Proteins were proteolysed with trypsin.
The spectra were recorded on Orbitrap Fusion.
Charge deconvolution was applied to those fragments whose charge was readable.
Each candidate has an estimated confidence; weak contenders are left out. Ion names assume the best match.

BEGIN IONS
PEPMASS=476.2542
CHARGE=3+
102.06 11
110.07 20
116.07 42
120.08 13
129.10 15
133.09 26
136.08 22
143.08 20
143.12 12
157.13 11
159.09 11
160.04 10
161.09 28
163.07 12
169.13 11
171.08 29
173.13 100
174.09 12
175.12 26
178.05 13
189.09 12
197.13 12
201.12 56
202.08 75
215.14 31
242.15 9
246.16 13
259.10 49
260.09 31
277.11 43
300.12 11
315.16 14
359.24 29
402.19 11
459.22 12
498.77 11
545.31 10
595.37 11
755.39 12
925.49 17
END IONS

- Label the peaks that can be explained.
  * 175.12 = y1
* 246.16 = y2
* 359.24 = y3
* 595.37 = y5
* 755.39 = y6
* 925.49 = y8
* 498.77 = y9(2+)
* 189.09 = b2
* 171.08 = b2-H2O
* 300.12 = b3-H2O
* 161.09 = a2
* 242.15 = internal IAG
* 102.06 = imm. E
* 110.07 = imm. H

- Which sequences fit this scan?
  STEIAGIC(+57.02)HVLAR
Probability: 0.99
Close rivals: nothing close

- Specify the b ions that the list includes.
  b2.

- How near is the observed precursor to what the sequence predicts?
  The calculated m/z equals 476.2539; accordingly, the error equals +0.7 ppm.